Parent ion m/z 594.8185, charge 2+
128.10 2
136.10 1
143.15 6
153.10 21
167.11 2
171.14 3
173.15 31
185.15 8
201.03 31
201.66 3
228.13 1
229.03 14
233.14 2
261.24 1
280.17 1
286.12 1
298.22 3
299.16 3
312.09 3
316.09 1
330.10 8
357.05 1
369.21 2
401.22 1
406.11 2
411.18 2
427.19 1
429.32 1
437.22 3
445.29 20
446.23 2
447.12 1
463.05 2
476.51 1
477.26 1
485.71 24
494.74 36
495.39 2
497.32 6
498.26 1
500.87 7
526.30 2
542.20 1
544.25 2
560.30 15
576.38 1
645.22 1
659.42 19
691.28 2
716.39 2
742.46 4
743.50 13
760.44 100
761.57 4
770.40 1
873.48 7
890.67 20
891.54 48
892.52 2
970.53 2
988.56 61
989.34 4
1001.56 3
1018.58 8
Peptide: SIPMTVDFIR(+10.01)
Match probability: 99%
Monoisotopic mass: 1187.6248 Da | Precursor error: -2.0 ppm | Intensity explained: 72% | Bond coverage: 7 of 9 | Species: Homo sapiens | Neutral mass: 1187.622 Da
Fragment assignments: 173.15 (a2) | 185.15 (y1) | 201.03 (b2) | 445.29 (y3) | 485.71 (y8-18(2+)) | 494.74 (y8(2+)) | 560.30 (y4) | 659.42 (y5) | 716.39 (a7) | 742.46 (y6-18) | 743.50 (y6-17) | 760.44 (y6) | 761.57 (y6 iso1) | 891.54 (y7) | 892.52 (y7 iso1) | 970.53 (y8-18) | 988.56 (y8)

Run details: Biological source: Homo sapiens. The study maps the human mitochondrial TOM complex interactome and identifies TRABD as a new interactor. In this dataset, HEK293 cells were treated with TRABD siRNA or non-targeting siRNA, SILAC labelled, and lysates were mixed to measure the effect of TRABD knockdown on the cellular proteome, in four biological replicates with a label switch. Proteolytic enzyme: trypsin. Precursors were fragmented using HCD; instrument: Orbitrap Ascend. The fragment scans are low resolution (about ±0.5 m/z).